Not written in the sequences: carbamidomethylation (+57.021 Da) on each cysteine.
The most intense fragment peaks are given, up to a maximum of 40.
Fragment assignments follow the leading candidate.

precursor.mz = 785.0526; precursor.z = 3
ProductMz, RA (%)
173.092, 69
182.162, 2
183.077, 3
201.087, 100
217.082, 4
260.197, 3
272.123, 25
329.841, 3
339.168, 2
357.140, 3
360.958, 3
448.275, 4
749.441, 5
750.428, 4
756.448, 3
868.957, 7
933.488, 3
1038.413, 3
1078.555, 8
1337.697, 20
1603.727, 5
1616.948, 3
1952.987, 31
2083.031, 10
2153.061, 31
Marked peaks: y2 = 260.197, y4 = 448.275, y7 = 749.441, y10 = 1078.555, y12 = 1337.697, y16++ = 868.957, y17++ = 933.488, y18 = 1952.987, y20 = 2153.061, b2 = 201.087, b3 = 272.123, b2-H2O = 183.077, a2 = 173.092, internal ES = 217.082
Peptide: AEAESESAQIMKEAETSLTSIK
P(correct): 90%
Modifications: none | Molecular formula: C97H165N25O40S | Mass error: -0.3 ppm | Matched intensity: 89% | Source protein: Uncharacterized protein (NVIE_018270, A0A060HSE2) | Residues: 76-97 | Precursor neutral mass: 2352.136 Da | Residues the ladder does not order: A1-E2, S7-I10, M11-K12, E13-E15, T16-L18, T19-S20, I21-K22

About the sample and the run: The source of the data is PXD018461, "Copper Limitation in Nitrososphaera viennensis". The sample comes from Nitrososphaera viennensis EN76. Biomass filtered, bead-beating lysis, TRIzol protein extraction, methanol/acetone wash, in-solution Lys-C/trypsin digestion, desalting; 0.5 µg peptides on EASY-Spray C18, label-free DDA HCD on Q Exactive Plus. Experimental condition: strain: EN76; material: cells; treatment: copper limitation (TETA chelator); time: 13 days; extract: TRIzol protein extract. Digestion protease: trypsin. Analysis was carried out on Q Exactive Plus. The software merged each recognised isotope cluster into one peak at charge 1.